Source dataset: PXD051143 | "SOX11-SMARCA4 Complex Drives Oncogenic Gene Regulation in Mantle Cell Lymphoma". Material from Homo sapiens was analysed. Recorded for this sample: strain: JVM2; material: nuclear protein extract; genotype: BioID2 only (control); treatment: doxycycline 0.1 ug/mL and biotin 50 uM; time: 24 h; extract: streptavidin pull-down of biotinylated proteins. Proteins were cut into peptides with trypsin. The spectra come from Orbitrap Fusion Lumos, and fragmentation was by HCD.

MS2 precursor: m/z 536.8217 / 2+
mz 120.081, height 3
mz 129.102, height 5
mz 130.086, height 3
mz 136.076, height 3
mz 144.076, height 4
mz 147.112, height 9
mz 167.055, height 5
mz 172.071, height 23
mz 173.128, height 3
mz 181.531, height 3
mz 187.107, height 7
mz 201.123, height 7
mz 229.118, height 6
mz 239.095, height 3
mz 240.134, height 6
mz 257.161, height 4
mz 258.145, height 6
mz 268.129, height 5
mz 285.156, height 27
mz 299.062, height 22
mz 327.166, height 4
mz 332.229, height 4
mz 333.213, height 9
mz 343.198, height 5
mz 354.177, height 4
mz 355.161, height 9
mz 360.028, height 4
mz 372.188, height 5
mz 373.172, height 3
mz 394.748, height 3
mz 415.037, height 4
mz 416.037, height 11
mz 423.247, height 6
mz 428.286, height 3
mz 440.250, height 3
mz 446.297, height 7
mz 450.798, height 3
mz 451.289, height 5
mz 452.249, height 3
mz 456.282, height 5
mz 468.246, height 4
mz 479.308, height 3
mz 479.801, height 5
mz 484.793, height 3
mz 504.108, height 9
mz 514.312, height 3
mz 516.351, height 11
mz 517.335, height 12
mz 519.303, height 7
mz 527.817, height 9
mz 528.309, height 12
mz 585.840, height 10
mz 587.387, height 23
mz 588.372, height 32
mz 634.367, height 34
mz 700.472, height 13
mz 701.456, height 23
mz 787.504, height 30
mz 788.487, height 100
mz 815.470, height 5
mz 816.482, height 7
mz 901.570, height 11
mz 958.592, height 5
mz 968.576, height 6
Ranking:
1. NGLSLAALK[Carboxymethyl]K - 75%
2. something else - 25%
Labelled peaks:
mz 120.081, height 3, annotation unassigned
mz 129.102, height 5, annotation y1-H2O+
mz 130.086, height 3, annotation y1-NH3+
mz 136.076, height 3, annotation unassigned
mz 144.076, height 4, annotation a2+
mz 147.112, height 9, annotation y1+
mz 167.055, height 5, annotation unassigned
mz 172.071, height 23, annotation b2+
mz 173.128, height 3, annotation int. LS-CO
mz 181.531, height 3, annotation unassigned
mz 187.107, height 7, annotation unassigned
mz 201.123, height 7, annotation int. LS
mz 229.118, height 6, annotation unassigned
mz 239.095, height 3, annotation unassigned
mz 240.134, height 6, annotation int. GLS-H2O
mz 257.161, height 4, annotation a3+
mz 258.145, height 6, annotation int. GLS
mz 268.129, height 5, annotation b3-NH3+
mz 285.156, height 27, annotation b3+
mz 299.062, height 22, annotation unassigned
mz 327.166, height 4, annotation unassigned
mz 332.229, height 4, annotation unassigned
mz 333.213, height 9, annotation y2+
mz 343.198, height 5, annotation int. SLAA
mz 354.177, height 4, annotation b4-H2O+
mz 355.161, height 9, annotation b4-NH3+
mz 360.028, height 4, annotation unassigned
mz 372.188, height 5, annotation b4+
mz 373.172, height 3, annotation unassigned
mz 394.748, height 3, annotation y7++
mz 415.037, height 4, annotation unassigned
mz 416.037, height 11, annotation unassigned
mz 423.247, height 6, annotation unassigned
mz 428.286, height 3, annotation y3-H2O+
mz 440.250, height 3, annotation unassigned
mz 446.297, height 7, annotation y3+
mz 450.798, height 3, annotation unassigned
mz 451.289, height 5, annotation y8++
mz 452.249, height 3, annotation unassigned
mz 456.282, height 5, annotation unassigned
mz 468.246, height 4, annotation b5-NH3+
mz 479.308, height 3, annotation unassigned
mz 479.801, height 5, annotation y9++
mz 484.793, height 3, annotation unassigned
mz 504.108, height 9, annotation unassigned
mz 514.312, height 3, annotation unassigned
mz 516.351, height 11, annotation unassigned
mz 517.335, height 12, annotation y4+
mz 519.303, height 7, annotation unassigned
mz 527.817, height 9, annotation prec-H2O++
mz 528.309, height 12, annotation prec-NH3++
mz 585.840, height 10, annotation unassigned
mz 587.387, height 23, annotation unassigned
mz 588.372, height 32, annotation y5+
mz 634.367, height 34, annotation unassigned
mz 700.472, height 13, annotation unassigned
mz 701.456, height 23, annotation y6+
mz 787.504, height 30, annotation unassigned
mz 788.487, height 100, annotation y7+
mz 815.470, height 5, annotation unassigned
mz 816.482, height 7, annotation unassigned
mz 901.570, height 11, annotation y8+
mz 958.592, height 5, annotation y9+
mz 968.576, height 6, annotation unassigned